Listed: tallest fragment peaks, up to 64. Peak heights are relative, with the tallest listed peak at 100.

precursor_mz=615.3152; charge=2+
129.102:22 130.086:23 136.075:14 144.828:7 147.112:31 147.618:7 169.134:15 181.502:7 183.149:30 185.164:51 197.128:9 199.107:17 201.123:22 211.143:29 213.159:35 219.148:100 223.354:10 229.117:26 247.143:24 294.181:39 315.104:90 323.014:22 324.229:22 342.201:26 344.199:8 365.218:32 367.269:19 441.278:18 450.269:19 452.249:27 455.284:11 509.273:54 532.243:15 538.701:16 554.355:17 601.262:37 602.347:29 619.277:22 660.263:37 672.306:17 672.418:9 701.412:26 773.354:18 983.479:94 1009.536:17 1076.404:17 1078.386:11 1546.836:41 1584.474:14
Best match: FVPILC(+47.98)GSAFK
Confidence: fairly high, 90%
Could also be: none
PTMs: trioxidation on C6 | Formula: C57H88N12O16S | Explained intensity: 44% | Precursor neutral mass: 1228.616 Da
Assigned peaks:
129.102: y(1)-H2O
130.086: y(1)-NH3
147.112: y(1)
219.148: a(2)
247.143: b(2)
294.181: y(2)
324.229: internal PIL
344.199: b(3)
365.218: y(3)
452.249: y(4)
509.273: y(5)
532.243: internal PILC(+47.98)G
619.277: internal PILC(+47.98)GS
660.263: y(6)
773.354: y(7)
983.479: y(9)

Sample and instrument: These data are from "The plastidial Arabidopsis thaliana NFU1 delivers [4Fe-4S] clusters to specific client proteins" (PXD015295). Organism of origin: Arabidopsis thaliana. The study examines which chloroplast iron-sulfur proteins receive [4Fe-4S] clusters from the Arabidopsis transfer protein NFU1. Recorded for this sample: material: seedlings; time: 14 days; extract: anti-GFP co-immunoprecipitate. Proteolysis was carried out with trypsin. Instrument for these spectra: Q Exactive. The software merged each recognised isotope cluster into one peak at charge 1.